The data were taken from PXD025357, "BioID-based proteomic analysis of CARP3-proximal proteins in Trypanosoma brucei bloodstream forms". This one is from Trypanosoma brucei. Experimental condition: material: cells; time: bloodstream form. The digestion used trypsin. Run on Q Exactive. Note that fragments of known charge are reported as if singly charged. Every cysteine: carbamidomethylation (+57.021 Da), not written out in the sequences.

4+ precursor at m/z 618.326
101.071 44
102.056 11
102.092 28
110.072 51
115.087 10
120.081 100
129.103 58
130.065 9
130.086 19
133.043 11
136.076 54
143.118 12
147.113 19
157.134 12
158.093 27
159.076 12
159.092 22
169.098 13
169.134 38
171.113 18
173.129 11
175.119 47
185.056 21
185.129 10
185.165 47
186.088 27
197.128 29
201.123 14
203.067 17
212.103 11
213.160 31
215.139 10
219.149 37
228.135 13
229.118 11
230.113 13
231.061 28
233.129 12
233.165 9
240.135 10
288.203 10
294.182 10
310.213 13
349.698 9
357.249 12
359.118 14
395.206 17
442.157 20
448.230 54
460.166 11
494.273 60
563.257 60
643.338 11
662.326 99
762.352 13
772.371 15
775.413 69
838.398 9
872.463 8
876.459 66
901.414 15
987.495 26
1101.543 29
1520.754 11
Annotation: 147.11 = y1, 294.18 = y2, 872.46 = y8, 987.50 = y9, 1520.75 = y13, 395.21 = b4, 494.27 = b5, 129.10 = y1-H2O, 130.09 = y1-NH3, 310.21 = internal PVL, 102.06 = Imm-E, 110.07 = Imm-H, 120.08 = Imm-F, 136.08 = Imm-Y
Sequences that fit: {"HSAVVPYPVLYEKDGEVVGHFK": "high"}
Calculated mass: 2469.2692 Da | Intensity explained: 28% | Backbone bonds with an ion: 7 of 21 | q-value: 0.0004 | Neutral mass: 2469.275 Da | Order not fixed by the main ion series: H1-V4, P6-V9, L10-K13, G15-H20